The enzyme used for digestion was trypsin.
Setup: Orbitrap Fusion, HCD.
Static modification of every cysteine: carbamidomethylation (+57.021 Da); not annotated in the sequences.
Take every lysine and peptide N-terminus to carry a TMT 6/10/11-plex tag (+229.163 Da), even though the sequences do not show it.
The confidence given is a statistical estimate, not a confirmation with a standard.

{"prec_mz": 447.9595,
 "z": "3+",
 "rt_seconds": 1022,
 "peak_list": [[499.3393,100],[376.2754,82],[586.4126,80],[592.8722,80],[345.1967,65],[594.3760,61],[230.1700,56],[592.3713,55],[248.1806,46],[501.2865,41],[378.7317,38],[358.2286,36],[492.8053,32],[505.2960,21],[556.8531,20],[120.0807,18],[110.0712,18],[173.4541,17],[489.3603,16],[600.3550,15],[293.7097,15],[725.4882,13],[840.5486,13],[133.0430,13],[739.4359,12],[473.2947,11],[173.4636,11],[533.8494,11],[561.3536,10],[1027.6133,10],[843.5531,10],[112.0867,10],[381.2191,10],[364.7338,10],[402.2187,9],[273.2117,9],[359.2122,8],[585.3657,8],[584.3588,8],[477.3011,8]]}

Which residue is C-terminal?
Lysine, symbol K.

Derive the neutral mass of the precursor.
Subtract 1.00728 from the m/z and multiply the result by 3: 1340.857 Da.

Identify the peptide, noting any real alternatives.
DGVVRPLK
Estimated confidence: almost certain, 99%

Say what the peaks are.
y1: 376.28
y2: 489.36
y3: 586.41
y3++: 293.71
y7++: 499.34
b1: 345.20
b2: 402.22
b3: 501.29
b4: 600.36
b5++: 378.73
y4-NH3: 725.49
b5-NH3: 739.44
a3: 473.29
imm(R-NH3): 112.09
cleaved tag: 230.17

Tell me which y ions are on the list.
y1, y2, y3 and y7.

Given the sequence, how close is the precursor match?
Compared with the calculated m/z (447.9588), the error amounts to +1.6 ppm.

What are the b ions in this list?
b1, b2, b3, b4 and b5.

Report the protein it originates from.
Fatty acid synthase (FASN, P49327), residues 1820 to 1827.